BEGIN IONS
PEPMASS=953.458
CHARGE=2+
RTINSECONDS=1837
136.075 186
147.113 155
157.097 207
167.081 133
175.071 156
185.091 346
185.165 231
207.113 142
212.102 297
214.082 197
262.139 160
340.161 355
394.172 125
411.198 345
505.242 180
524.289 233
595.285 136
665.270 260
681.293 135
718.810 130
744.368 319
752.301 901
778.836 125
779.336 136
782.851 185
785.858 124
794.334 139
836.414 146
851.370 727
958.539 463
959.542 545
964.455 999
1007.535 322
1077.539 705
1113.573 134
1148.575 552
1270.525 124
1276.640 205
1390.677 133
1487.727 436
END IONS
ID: FSPSPNQAIIVSC[Carbamidomethyl]GWDK [secure]
Modified residues: carbamidomethylation on C13
Elemental formula: C85H128N22O26S
Calculated mass: 1904.9091 Da
Explained intensity: 68%
Bonds covered: 13 of 16
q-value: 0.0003
From protein: Receptor for activated c kinase (PF3D7_0826700, Q8IBA0)
Observed mass: 1904.901 Da
Order not shown by the fragments: F1-S2, P3-S4, G14-W15
Annotation: {"147.113": "y(1)", "157.097": "int SP-CO", "167.081": "int SP-H2O", "185.091": "int SP", "207.113": "a(2)", "212.102": "int PN", "262.139": "y(2)", "340.161": "int PNQ", "411.198": "int PNQA", "505.242": "y(4)", "595.285": "int PSPNQA", "665.270": "y(5)", "744.368": "y(13)^2", "752.301": "y(6)", "836.414": "y(15)^2", "851.370": "y(7)", "964.455": "y(8)", "1077.539": "y(9)", "1148.575": "y(10)", "1276.640": "y(11)", "1390.677": "y(12)", "1487.727": "y(13)"}

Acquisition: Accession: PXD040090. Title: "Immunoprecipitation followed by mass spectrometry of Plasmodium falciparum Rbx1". Organism: Plasmodium falciparum 3D7. Interaction partners of the Plasmodium falciparum RING-box protein Rbx1 were identified by Myc-Trap immunoprecipitation from parasites episomally expressing myc-tagged PfRbx1. Wild type D10 parasites processed the same way served as the control, with three experiments each. Recorded for this sample: genotype: episomal PfRbx1-myc expression; treatment: Myc-Trap immunoprecipitation; extract: anti-Myc immunoprecipitate eluate. Digest: trypsin. Fragmentation by HCD; spectra measured on Q Exactive HF.